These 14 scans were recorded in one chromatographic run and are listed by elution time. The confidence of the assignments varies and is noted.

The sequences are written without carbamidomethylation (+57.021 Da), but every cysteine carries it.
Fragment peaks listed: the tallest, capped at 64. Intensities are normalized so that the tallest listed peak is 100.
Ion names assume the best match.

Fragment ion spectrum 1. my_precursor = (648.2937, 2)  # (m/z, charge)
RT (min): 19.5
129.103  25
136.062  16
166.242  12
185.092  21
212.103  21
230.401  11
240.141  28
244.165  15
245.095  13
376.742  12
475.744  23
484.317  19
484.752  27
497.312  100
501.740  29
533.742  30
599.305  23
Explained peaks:
- 244.165: y2 +PK
- 497.312: y4 +PR
- 533.742: y9²⁺
- 129.103: y1-H2O
- 484.752: y9-H3PO4²⁺
- 501.740: y9-CH4SO²⁺
- 212.103: b2-H2O
- 599.305: prec-H3PO4²⁺
- 245.095: internal-PM[+15.9949]
Leading candidate: QTPM[+15.9949]ASS[+79.9663]PRPK (high, 85%); alternatively QTPM[+15.9949]AS[+79.9663]SPRPK (very low, 5%)
Same sequence; the site is what is uncertain.
Bond coverage: 3 of 10; Neutral mass: 1294.573 Da; Order not shown by the fragments: Q1-T2, P3-S7, P8-R9, P10-K11

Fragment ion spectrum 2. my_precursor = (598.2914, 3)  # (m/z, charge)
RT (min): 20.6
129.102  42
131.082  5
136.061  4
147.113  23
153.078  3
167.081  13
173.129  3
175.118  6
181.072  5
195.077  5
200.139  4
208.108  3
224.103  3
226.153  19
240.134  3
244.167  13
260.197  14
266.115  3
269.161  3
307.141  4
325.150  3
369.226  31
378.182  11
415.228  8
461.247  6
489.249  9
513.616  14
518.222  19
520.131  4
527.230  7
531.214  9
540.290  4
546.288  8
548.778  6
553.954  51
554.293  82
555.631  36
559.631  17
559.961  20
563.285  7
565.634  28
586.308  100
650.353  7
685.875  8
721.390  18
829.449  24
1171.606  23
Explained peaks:
- 147.113: y1 +K
- 829.449: y8
- 415.228: y8²⁺
- 1171.606: y12
- 586.308: y12²⁺
- 650.353: y13²⁺ +K
- 685.875: y14²⁺ +A
- 721.390: y15²⁺ +A
- 513.616: y16³⁺ +P
- 129.102: y1-H2O
- 200.139: y2-H2O
- 325.150: b4-H3PO4
- 565.634: prec-H3PO4³⁺
- 240.134: internal-PAA
Leading candidate: SS[+79.9663]PAAKPGSTPSRPSSAK (low, 60%); alternatively S[+79.9663]SPAAKPGSTPSRPSSAK (very low, 30%)
Same sequence; the site is what is uncertain.
Neutral mass: 1791.852 Da

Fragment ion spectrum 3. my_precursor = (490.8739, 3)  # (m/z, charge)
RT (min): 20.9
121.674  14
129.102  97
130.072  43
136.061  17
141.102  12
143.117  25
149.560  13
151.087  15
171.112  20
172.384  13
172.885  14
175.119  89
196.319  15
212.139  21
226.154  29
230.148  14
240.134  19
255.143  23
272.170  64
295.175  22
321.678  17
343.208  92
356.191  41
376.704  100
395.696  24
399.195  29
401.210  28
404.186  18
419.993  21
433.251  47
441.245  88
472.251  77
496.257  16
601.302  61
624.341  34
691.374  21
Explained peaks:
- 175.119: y1 +R
- 272.170: y2 +P
- 343.208: y3 +A
- 472.251: y4 +E
- 601.302: y5 +E
- 230.148: b2 +KT
- 255.143: y2-NH3
- 212.139: b2-H2O
Leading candidate: KTSQS[+79.9663]EEEEAPR (moderate, 65%); alternatively KTS[+79.9663]QSEEEEAPR (very low, 30%)
Same sequence; the site is what is uncertain.
Neutral mass: 1469.600 Da

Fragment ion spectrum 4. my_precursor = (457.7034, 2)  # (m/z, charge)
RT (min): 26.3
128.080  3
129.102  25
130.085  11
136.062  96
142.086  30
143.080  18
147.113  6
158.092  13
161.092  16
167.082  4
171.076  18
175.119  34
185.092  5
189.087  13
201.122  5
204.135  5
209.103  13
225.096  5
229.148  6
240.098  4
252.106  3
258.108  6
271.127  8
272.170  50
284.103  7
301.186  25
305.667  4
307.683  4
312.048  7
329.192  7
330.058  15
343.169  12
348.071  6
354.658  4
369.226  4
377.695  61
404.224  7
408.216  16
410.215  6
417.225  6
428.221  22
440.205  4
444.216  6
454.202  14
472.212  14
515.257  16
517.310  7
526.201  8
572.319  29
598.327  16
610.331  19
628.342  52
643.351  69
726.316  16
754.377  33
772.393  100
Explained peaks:
- 175.119: y1 +R
- 272.170: y2 +P
- 526.201: y4 +SS[+79.9663]
- 726.316: y6 +SL
- 189.087: b2 +ST
- 158.092: y1-NH3
- 428.221: y4-H3PO4
- 628.342: y6-H3PO4
- 354.658: y6-H2O²⁺
- 171.076: b2-H2O
- 258.108: b3-H2O
- 161.092: a2
Leading candidate: STSLSS[+79.9663]PR (moderate, 70%); alternatively STSLS[+79.9663]SPR (very low, 25%)
Same sequence; the site is what is uncertain.
Neutral mass: 913.392 Da

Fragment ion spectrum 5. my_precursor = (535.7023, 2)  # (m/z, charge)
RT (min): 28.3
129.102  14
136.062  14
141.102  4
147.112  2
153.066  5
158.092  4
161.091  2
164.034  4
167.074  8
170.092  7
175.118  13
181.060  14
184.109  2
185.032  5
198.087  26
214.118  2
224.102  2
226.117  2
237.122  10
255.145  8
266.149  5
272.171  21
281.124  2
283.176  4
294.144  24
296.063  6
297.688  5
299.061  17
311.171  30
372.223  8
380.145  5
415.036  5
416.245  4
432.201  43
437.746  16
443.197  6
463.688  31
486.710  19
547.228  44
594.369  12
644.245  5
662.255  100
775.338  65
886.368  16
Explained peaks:
- 175.118: y1 +R
- 272.171: y2 +P
- 432.201: y3 +C
- 547.228: y4 +D
- 662.255: y5 +D
- 775.338: y6 +L
- 296.063: b2 +S[+79.9663]Q
- 158.092: y1-NH3
- 255.145: y2-NH3
- 644.245: y5-H2O
- 886.368: y7-NH3
- 443.197: y7-H2O²⁺
- 198.087: b2-H3PO4
- 311.171: b3-H3PO4
- 486.710: prec-H3PO4²⁺
Leading candidate: S[+79.9663]QLDDCPR (very high, 99%)
Bond coverage: 6 of 7; Neutral mass: 1069.390 Da; Order not shown by the fragments: S1-Q2

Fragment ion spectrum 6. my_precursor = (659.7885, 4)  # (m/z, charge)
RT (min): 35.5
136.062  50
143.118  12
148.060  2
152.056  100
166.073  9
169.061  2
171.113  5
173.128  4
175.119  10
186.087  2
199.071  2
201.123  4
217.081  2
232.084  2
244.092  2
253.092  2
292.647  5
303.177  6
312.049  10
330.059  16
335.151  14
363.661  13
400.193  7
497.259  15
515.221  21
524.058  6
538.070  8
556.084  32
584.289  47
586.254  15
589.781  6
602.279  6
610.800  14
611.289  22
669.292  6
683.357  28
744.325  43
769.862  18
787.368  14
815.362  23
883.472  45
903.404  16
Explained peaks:
- 175.119: y1 +R
- 303.177: y2 +Q
- 497.259: y4 +GH
- 584.289: y5 +S
- 292.647: y5²⁺
- 683.357: y6 +V
- 883.472: y8 +SL
- 400.193: b3 +RQD
- 515.221: b4 +D
- 586.254: b5 +A
- 744.325: b7 +TG
- 815.362: b8 +A
- 769.862: y14-H3PO4²⁺
- 669.292: b6-H2O
- 335.151: b6-H2O²⁺
- 363.661: b7-H2O²⁺
- 787.368: a8
- 173.128: internal-SL-CO
- 186.087: internal-GQ
- 201.123: internal-SL
- 244.092: internal-QD
Leading candidate: RQDDATGAGQDS[+79.9663]ENEVSLVSGHQR (very high, 98%)
Bond coverage: 11 of 23; Neutral mass: 2635.125 Da; Order not shown by the fragments: R1-D3, T6-G7, G9-V16, S17-L18, G21-H22

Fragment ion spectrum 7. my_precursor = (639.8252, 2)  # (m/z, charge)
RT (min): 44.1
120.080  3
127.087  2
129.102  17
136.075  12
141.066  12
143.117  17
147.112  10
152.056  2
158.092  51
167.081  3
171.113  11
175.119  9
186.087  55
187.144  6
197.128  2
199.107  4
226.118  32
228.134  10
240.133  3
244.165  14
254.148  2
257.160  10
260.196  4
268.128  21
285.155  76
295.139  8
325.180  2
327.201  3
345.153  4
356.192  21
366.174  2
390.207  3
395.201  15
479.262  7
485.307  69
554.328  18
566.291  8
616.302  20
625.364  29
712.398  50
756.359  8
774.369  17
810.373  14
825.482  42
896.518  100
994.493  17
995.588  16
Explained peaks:
- 147.112: y1 +K
- 260.196: y2 +L
- 485.307: y4 +PQ
- 810.373: y7 +SAS[+79.9663]
- 994.493: y9 +AL
- 186.087: b2 +NA
- 285.155: b3 +V
- 356.192: b4 +A
- 129.102: y1-H2O
- 554.328: y5-H3PO4
- 625.364: y6-H3PO4
- 712.398: y7-H3PO4
- 825.482: y8-H3PO4
- 896.518: y9-H3PO4
- 995.588: y10-H3PO4
- 268.128: b3-NH3
- 158.092: a2
- 257.160: a3
- 143.117: internal-AV-CO
- 171.113: internal-AV
- 226.118: internal-PQ
Leading candidate: NAVALSAS[+79.9663]PQLK (very high, 98%)
Bond coverage: 7 of 11; Neutral mass: 1277.636 Da; Order not shown by the fragments: N1-A2, S6-S8, P9-Q10

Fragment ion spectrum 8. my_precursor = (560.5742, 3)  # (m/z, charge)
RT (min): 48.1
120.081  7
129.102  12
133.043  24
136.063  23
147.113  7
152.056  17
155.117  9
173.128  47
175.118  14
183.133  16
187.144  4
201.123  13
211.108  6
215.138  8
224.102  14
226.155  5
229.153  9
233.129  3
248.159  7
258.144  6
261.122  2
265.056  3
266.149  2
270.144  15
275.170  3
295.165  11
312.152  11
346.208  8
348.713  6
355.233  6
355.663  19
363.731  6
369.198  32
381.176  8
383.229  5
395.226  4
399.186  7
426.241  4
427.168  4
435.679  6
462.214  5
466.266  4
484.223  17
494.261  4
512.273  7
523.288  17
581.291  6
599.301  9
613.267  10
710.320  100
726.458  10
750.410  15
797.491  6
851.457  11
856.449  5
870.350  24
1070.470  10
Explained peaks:
- 175.118: y1 +R
- 369.198: y3 +GH
- 484.223: y4 +D
- 613.267: y5 +E
- 710.320: y6 +P
- 355.663: y6²⁺
- 870.350: y7 +C
- 435.679: y7²⁺
- 1070.470: y9 +SL
- 201.123: b2 +SL
- 427.168: y7-NH3²⁺
- 270.144: b3-H3PO4
- 383.229: b4-H3PO4
- 512.273: b5-H3PO4
- 599.301: b6-H3PO4
- 173.128: a2
- 133.043: Imm-C(cam)
Leading candidate: SLS[+79.9663]IESLCPEDGHR (high, 90%); alternatively S[+79.9663]LSIESLCPEDGHR (very low, 5%)
Same sequence; the site is what is uncertain.
Bond coverage: 8 of 13; Neutral mass: 1678.701 Da; Order not shown by the fragments: S1-L2, S3-E5, S6-L7, G12-H13

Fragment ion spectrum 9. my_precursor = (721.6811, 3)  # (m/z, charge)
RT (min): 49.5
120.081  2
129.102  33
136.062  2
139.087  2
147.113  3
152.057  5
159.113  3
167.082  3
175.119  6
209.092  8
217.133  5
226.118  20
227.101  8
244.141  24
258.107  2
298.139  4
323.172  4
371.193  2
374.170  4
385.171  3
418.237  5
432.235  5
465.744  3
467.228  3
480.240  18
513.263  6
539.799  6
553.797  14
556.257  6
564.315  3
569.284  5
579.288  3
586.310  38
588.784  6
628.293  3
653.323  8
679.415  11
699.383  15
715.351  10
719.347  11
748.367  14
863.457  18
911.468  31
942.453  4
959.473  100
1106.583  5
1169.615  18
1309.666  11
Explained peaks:
- 175.119: y1 +R
- 586.310: y4 +PWQ
- 715.351: y5 +E
- 959.473: y7 +PF
- 480.240: y7²⁺
- 1169.615: y9 +PL
- 628.293: b6
- 569.284: y4-NH3
- 942.453: y7-NH3
- 1309.666: y11-H3PO4
- 911.468: y16-H3PO4²⁺
- 226.118: b2-H2O
- 227.101: b2-NH3
- 323.172: b3-H2O
- 1106.583: b11-H3PO4
- 553.797: b11-H3PO4²⁺
- 298.139: internal-PEA
- 374.170: internal-PFE
- 385.171: internal-PEAS
- 513.263: internal-PEASK
- 120.081: Imm-F
Leading candidate: KDPEASKAS[+79.9663]PLPFEPWQR (high, 90%)
Bond coverage: 6 of 17; Neutral mass: 2162.021 Da; Order not shown by the fragments: K1-S6, K7-S9, P10-L11, P12-F13, P15-Q17

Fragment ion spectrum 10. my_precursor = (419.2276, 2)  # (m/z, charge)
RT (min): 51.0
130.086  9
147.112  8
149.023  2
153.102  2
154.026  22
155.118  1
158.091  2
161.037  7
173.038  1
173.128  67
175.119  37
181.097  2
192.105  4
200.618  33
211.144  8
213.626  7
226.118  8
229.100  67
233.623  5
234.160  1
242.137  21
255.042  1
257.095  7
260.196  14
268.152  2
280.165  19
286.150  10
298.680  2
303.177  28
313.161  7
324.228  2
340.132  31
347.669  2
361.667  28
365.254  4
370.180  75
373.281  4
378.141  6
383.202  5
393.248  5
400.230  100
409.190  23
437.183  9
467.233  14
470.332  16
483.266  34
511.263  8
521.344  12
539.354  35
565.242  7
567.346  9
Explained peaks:
- 147.112: y1 +K
- 260.196: y2 +I
- 373.281: y3 +L
- 470.332: y4 +P
- 130.086: y1-NH3
- 539.354: y5-H3PO4
- 173.128: a2
- 340.132: a3
- 324.228: internal-PLI
- 378.141: internal-LS[+79.9663]P
Leading candidate: SLS[+79.9663]PLIK (low, 50%); alternatively S[+79.9663]LSPLIK (low, 45%)
Same sequence; the site is what is uncertain.
Neutral mass: 836.441 Da

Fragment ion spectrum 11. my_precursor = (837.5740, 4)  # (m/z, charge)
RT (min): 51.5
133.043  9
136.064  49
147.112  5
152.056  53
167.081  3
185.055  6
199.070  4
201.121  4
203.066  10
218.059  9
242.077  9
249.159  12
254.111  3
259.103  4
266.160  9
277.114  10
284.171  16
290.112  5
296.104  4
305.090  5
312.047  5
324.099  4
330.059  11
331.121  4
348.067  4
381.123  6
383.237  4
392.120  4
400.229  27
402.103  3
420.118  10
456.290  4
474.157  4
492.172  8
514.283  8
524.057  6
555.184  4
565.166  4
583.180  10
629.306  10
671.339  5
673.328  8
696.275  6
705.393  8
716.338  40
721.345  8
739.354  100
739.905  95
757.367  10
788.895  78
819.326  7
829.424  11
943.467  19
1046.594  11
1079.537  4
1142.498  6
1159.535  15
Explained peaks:
- 147.112: y1 +K
- 284.171: y2 +H
- 383.237: y3 +V
- 514.283: y4 +M
- 629.306: y5 +D
- 716.338: y6 +S
- 829.424: y7 +L
- 943.467: y8 +N
- 1159.535: y10 +SE
- 203.066: b2 +DS
- 420.118: b4 +GC
- 583.180: b5 +Y
- 266.160: y2-H2O
- 185.055: b2-H2O
- 242.077: b3-H2O
- 402.103: b4-H2O
- 565.166: b5-H2O
- 392.120: a4
- 555.184: a5
- 305.090: internal-SGC
- 331.121: internal-SEN
- 381.123: internal-GCY
- 133.043: Imm-C(cam)
Leading candidate: DSGCYISS[+79.9663]GNS[+79.9663]DNGKEDLESENLSDMVHK (very low, 35%); alternatively DSGCYIS[+79.9663]SGNS[+79.9663]DNGKEDLESENLSDMVHK (very low, 30%); alternatively DSGCYIS[+79.9663]S[+79.9663]GNSDNGKEDLESENLSDMVHK (very low, 25%)
Same sequence; the site is what is uncertain.
Neutral mass: 3346.267 Da

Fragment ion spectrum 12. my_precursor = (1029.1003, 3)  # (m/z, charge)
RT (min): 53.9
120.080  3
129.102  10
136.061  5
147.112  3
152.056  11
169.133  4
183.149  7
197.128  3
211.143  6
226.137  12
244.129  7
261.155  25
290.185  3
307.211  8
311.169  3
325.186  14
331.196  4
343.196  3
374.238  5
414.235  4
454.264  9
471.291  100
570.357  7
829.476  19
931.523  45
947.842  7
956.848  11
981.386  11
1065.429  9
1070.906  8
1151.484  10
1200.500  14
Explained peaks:
- 147.112: y1 +K
- 261.155: y2 +N
- 374.238: y3 +L
- 471.291: y4 +P
- 570.357: y5 +V
- 829.476: y8 +SAT
- 129.102: y1-H2O
- 244.129: y2-NH3
- 454.264: y4-NH3
- 307.211: b3-H2O
- 956.848: b16-H3PO4²⁺
- 169.133: internal-PV-CO
- 183.149: internal-PL-CO
- 197.128: internal-PV
- 211.143: internal-PL
- 311.169: internal-PVN
- 325.186: internal-PLN
- 120.080: Imm-F
Leading candidate: KPVNYS[+79.9663]QFDHSDS[+79.9663]DDDFVSATVPLNK (very low, 20%); alternatively KPVNYS[+79.9663]QFDHS[+79.9663]DSDDDFVSATVPLNK (very low, 20%); alternatively KPVNYSQFDHS[+79.9663]DS[+79.9663]DDDFVSATVPLNK (very low, 20%); alternatively KPVNY[+79.9663]SQFDHSDS[+79.9663]DDDFVSATVPLNK (very low, 10%)
Same sequence; the site is what is uncertain.
Neutral mass: 3084.279 Da

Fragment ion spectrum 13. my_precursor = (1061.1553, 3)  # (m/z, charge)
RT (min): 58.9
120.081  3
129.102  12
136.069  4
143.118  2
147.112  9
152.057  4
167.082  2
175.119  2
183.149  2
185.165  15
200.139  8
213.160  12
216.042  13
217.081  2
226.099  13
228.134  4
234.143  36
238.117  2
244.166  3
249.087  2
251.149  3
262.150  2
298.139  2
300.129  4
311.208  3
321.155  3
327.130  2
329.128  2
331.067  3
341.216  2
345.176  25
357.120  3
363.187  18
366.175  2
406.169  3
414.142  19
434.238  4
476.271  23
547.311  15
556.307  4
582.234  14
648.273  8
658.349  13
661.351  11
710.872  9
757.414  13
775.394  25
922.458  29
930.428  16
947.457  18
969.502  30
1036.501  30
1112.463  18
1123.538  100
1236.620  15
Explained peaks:
- 147.112: y1 +K
- 234.143: y2 +S
- 363.187: y3 +E
- 476.271: y4 +L
- 547.311: y5 +A
- 661.351: y6 +N
- 775.394: y7 +N
- 922.458: y8 +F
- 1036.501: y9 +N
- 1123.538: y10 +S
- 1236.620: y11 +I
- 213.160: b2 +VI
- 556.307: b5 +TNQ
- 947.457: b8 +YNN
- 129.102: y1-H2O
- 345.176: y3-H2O
- 930.428: b8-NH3
- 185.165: a2
- 200.139: internal-NI-CO
- 217.081: internal-ES
- 228.134: internal-NI
- 300.129: internal-NNA
- 406.169: internal-NQY
- 120.081: Imm-F
Leading candidate: VITNQYNNPAGLYSS[+79.9663]ENISNFNNALESK (low, 50%); alternatively VITNQYNNPAGLYS[+79.9663]SENISNFNNALESK (low, 45%)
Same sequence; the site is what is uncertain.
Neutral mass: 3180.444 Da

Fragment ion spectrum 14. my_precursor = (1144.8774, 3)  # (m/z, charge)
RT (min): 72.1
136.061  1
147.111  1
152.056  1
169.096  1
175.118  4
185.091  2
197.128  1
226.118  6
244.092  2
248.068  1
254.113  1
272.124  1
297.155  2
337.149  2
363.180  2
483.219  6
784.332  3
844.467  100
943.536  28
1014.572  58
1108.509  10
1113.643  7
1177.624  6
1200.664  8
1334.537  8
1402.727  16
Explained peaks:
- 175.118: y1 +R
- 363.180: y3 +GM
- 844.467: y8
- 943.536: y9 +V
- 1014.572: y10 +A
- 1113.643: y11 +V
- 1200.664: y12 +S
- 1402.727: y14 +SD
- 248.068: b2 +SC
- 1334.537: b12
- 784.332: b8-H3PO4
- 1108.509: b11-H3PO4
- 169.096: internal-PA
- 185.091: internal-PS
- 197.128: internal-PV
- 226.118: internal-PQ
- 297.155: internal-PQA
- 483.219: internal-PQAAD
Leading candidate: SCS[+79.9663]PSPVSPQVQPQAADTISDSVAVPASLLGMR (very low, 35%); alternatively SCSPS[+79.9663]PVSPQVQPQAADTISDSVAVPASLLGMR (very low, 30%); alternatively SCSPSPVS[+79.9663]PQVQPQAADTISDSVAVPASLLGMR (very low, 25%)
Same sequence; the site is what is uncertain.
Neutral mass: 3431.610 Da

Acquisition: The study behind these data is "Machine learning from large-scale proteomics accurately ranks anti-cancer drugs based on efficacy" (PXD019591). Sample from Homo sapiens. Cleaved with trypsin. Spectra were acquired on Q Exactive Plus.